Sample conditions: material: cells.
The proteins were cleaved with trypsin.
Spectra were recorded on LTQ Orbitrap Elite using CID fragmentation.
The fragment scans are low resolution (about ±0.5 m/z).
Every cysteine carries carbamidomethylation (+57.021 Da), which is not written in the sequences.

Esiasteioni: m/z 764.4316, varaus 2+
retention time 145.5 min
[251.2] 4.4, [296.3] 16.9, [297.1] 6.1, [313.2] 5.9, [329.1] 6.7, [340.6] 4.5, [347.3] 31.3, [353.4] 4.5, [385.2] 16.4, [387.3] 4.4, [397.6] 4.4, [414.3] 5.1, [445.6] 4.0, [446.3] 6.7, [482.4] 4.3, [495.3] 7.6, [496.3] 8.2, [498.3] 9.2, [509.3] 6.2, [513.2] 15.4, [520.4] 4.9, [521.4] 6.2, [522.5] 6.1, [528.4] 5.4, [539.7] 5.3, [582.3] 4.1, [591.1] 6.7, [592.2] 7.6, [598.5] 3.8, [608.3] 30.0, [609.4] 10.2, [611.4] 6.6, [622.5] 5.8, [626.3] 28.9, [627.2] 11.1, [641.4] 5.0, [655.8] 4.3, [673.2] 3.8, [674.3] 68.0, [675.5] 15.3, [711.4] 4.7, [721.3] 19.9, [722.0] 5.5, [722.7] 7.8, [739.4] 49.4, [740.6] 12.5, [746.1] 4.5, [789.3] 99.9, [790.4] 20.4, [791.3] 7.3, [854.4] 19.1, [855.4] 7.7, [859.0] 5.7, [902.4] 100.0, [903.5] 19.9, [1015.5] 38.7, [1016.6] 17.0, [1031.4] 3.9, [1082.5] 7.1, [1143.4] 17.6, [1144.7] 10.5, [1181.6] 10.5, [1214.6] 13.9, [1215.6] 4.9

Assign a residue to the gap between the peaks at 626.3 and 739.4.
For a gap of 113.1, the match is leucine or isoleucine (L/I), with residue mass 113.1.

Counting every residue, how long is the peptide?
It contains 14 residues.

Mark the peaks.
[(296.3, "b3-H2O"), (329.1, "y3-H2O"), (347.3, "y3"), (385.2, "b4"), (446.3, "y4"), (495.3, "b5-H2O"), (496.3, "b5-NH3"), (513.2, "b5"), (608.3, "y11++ or b6-H2O"), (626.3, "b6"), (627.2, "b6 iso1"), (674.3, "y6"), (711.4, "a7"), (721.3, "b7-H2O"), (739.4, "b7"), (740.6, "b7 iso1"), (789.3, "y7"), (790.4, "y7 iso1"), (854.4, "b8"), (855.4, "b8 iso1"), (902.4, "y8"), (903.5, "y8 iso1"), (1015.5, "y9"), (1016.6, "y9 iso1"), (1082.5, "b10"), (1143.4, "y10"), (1181.6, "b11"), (1214.6, "y11"), (1215.6, "y11 iso1")]

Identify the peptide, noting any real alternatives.
  VTLAQLLDPMVEAK	99%

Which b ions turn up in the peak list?
b4, b5, b6, b7, b8, b10 and b11.

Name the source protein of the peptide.
DNA-cytosine methyltransferase (dcm, P0AEE0), residues 308 to 321.